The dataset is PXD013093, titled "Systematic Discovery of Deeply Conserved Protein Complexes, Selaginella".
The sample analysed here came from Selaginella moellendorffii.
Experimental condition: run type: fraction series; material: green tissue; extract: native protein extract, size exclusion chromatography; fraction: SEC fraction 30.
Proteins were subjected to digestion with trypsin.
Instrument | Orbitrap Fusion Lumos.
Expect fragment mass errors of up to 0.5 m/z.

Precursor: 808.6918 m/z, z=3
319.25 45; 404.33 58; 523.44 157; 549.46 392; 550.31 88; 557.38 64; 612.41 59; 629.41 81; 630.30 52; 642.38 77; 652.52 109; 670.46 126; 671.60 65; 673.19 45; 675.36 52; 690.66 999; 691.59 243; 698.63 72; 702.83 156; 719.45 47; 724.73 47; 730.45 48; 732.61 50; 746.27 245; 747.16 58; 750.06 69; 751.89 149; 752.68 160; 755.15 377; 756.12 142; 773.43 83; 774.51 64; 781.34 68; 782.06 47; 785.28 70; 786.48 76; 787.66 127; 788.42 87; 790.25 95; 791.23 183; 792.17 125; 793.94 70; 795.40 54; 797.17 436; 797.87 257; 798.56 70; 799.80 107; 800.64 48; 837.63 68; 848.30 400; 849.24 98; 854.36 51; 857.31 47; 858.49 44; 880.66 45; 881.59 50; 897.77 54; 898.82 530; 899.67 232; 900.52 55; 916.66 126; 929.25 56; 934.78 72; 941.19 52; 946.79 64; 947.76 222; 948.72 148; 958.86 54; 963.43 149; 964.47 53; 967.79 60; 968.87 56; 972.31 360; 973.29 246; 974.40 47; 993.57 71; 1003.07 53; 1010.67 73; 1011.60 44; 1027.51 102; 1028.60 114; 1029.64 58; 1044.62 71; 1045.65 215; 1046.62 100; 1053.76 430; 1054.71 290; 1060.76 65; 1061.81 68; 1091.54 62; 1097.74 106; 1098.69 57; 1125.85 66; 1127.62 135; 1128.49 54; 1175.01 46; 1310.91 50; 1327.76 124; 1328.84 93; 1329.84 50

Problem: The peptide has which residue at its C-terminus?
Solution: Residue: arginine (R).

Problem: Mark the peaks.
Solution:
m/z 1097.74: y8
m/z 549.46: y8^2
m/z 690.66: y11^2
m/z 755.15: y12^2
m/z 848.30: y13^2
m/z 898.82: y14^2
m/z 972.31: y15^2
m/z 1053.76: y16^2
m/z 702.83: y16^3
m/z 751.89: y17^3
m/z 319.25: b3
m/z 629.41: b5
m/z 730.45: b6
m/z 1027.51: b8-H2O
m/z 523.44: y4 or b8^2
m/z 1098.69: y8 isotope

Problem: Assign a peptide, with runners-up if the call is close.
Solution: GNFYM(ox)TWEPGQPYWQPHNR, probability 99%

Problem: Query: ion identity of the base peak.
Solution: Assignment for m/z 690.66: y11^2, i.e. the last 11 residues (PGQPYWQPHNR), charge 2+.